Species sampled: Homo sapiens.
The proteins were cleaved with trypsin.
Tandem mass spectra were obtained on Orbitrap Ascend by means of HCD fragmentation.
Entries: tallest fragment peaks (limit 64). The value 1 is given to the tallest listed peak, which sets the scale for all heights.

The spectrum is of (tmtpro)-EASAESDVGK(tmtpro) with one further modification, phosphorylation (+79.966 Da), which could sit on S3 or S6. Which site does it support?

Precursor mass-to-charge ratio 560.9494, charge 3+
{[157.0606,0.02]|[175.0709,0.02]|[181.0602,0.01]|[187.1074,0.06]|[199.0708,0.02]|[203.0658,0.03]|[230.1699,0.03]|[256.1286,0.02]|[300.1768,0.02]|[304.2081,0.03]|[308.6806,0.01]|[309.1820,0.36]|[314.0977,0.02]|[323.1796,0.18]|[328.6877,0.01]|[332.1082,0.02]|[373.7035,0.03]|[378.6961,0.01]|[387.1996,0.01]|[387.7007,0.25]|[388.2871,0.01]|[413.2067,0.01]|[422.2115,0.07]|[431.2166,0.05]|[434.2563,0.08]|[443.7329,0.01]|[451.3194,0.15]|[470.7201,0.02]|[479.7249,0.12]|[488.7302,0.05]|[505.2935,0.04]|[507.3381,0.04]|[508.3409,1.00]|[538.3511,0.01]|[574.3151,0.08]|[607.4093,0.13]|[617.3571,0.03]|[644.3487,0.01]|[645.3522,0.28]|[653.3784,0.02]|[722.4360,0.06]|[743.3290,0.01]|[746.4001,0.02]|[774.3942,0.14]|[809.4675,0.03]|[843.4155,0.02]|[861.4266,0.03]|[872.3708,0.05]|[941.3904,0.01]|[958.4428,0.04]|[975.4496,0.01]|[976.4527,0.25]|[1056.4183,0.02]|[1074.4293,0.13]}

S3 fits b4 at 743.3290, y5 at 809.4675 and b5 at 872.3708; the alternative, S6, fails to. S3 bears the modification, and the peptide is (tmtpro)-EAS(ph)AESDVGK(tmtpro).

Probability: 99%
Matched peaks: y2 at 508.3409; b4-H3PO4 at 645.3522; b7-H3PO4 at 976.4527; y1 at 451.3194; b5-H3PO4 at 774.3942; b7 at 1074.4293; y3 at 607.4093; b3-H3PO4 at 574.3151; b1 at 434.2563; y4 at 722.4360; b5 at 872.3708; b2 at 505.2935; y5 at 809.4675; internal SD at 203.0658; b6-H3PO4 at 861.4266; y3^2+ at 304.2081; internal ESD-H2O at 314.0977; b7-H2O at 1056.4183; internal ESD at 332.1082; internal SD-CO at 175.0709; b6-H2O at 941.3904; b4 at 743.3290